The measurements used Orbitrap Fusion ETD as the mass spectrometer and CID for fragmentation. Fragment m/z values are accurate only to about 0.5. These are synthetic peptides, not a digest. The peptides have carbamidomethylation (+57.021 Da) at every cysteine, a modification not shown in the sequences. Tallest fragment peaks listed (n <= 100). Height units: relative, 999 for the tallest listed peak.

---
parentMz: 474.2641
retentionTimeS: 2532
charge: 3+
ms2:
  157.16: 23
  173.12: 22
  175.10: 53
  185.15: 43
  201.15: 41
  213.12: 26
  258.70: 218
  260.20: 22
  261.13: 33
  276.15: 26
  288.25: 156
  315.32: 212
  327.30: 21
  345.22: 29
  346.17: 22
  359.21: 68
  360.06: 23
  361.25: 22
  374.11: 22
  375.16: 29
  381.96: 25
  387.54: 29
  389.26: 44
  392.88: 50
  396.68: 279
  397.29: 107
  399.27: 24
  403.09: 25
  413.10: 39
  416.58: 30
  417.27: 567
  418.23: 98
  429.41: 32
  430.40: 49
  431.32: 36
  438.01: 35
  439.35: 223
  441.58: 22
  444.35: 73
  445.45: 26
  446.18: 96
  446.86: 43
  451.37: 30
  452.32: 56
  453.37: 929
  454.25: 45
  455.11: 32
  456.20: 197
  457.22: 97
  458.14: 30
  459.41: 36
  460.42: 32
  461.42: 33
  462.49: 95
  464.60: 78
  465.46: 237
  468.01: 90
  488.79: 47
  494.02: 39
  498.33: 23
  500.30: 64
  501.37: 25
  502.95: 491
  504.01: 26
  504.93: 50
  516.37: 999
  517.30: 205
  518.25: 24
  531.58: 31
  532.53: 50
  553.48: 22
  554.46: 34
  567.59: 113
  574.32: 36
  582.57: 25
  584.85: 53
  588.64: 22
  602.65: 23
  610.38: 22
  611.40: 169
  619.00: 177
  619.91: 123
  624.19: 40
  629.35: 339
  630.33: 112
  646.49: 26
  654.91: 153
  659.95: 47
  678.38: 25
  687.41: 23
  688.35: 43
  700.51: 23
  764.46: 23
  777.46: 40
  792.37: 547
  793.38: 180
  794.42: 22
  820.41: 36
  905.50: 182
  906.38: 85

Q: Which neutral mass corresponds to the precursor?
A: By the relation M = (m/z − 1.00728) × 3, M is 1419.770 Da.

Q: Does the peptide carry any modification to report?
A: None to report.

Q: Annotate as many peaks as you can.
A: 175.10 y1 +R; 288.25 y2 +L; 417.27 y3 +E; 516.37 y4 +V; 258.70 y4²⁺; 500.30 b4; 792.37 b6 +EY; 905.50 b7 +L; 453.37 b7²⁺; 502.95 b8²⁺ +V; 567.59 b9²⁺ +E; 399.27 y3-H2O; 498.33 y4-H2O; 359.21 a3; 315.32 b5²⁺ or y5²⁺; 396.68 b6²⁺ or y6²⁺; 611.40 y5-H2O or b5-H2O; 629.35 b5 or y5; 418.23 y3 isotope; 501.37 b4 isotope; 517.30 y4 isotope; 793.38 b6 isotope; 906.38 b7 isotope

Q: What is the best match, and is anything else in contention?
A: KEEIEYLVELR (0.99)

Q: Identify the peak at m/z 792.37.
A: The peak at m/z 792.37 is b6: the first 6 residues (KEEIEY), charge 1+.

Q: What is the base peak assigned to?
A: m/z: 516.37 | Ion: y4 | Description: the last 4 residues (VELR), charge 1+

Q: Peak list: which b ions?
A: b4, b6, b7, b8 and b9.

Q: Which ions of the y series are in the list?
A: y1, y2, y3 and y4.